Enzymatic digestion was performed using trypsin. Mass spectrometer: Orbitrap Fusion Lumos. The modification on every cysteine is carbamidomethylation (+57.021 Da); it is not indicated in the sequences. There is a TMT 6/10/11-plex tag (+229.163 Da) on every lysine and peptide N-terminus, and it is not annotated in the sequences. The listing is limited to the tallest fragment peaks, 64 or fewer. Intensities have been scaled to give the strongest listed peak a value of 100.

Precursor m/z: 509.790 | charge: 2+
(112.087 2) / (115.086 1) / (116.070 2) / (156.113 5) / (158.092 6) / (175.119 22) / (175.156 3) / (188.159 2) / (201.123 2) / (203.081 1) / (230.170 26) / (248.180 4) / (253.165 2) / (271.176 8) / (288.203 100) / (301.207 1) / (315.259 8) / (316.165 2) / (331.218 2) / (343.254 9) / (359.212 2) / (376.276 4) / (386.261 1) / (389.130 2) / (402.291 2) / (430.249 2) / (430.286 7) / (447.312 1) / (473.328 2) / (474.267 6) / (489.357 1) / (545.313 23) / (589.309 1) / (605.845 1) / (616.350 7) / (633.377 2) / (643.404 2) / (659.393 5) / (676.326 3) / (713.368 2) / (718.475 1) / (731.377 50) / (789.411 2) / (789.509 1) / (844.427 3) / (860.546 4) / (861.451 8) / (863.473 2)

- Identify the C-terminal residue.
  It is arginine (R).

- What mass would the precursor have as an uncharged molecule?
  Neutral mass = 2 × (m/z − 1.00728) = 1017.565 Da.

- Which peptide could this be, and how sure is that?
  LSDADLR
How sure: confident, 98%

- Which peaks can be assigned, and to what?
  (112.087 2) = R-NH3 immonium / (115.086 1) = unassigned / (116.070 2) = unassigned / (156.113 5) = unassigned / (158.092 6) = y1-NH3 / (175.119 22) = y1 / (175.156 3) = unassigned / (188.159 2) = unassigned / (201.123 2) = unassigned / (203.081 1) = unassigned / (230.170 26) = tag ion / (248.180 4) = unassigned / (253.165 2) = unassigned / (271.176 8) = y2-NH3 / (288.203 100) = y2 / (301.207 1) = unassigned / (315.259 8) = a1 / (316.165 2) = unassigned / (331.218 2) = unassigned / (343.254 9) = b1 / (359.212 2) = unassigned / (376.276 4) = unassigned / (386.261 1) = unassigned / (389.130 2) = internal-SDAD / (402.291 2) = a2 / (430.249 2) = unassigned / (430.286 7) = b2 / (447.312 1) = unassigned / (473.328 2) = unassigned / (474.267 6) = y4 / (489.357 1) = unassigned / (545.313 23) = b3 / (589.309 1) = unassigned / (605.845 1) = unassigned / (616.350 7) = b4 / (633.377 2) = unassigned / (643.404 2) = unassigned / (659.393 5) = unassigned / (676.326 3) = y6 / (713.368 2) = b5-H2O / (718.475 1) = unassigned / (731.377 50) = b5 / (789.411 2) = unassigned / (789.509 1) = unassigned / (844.427 3) = unassigned / (860.546 4) = unassigned / (861.451 8) = unassigned / (863.473 2) = unassigned

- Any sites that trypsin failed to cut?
  None present.

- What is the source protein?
  Cytochrome P450 4B1 (Cyp4b1, Q64462), residues 300 to 306.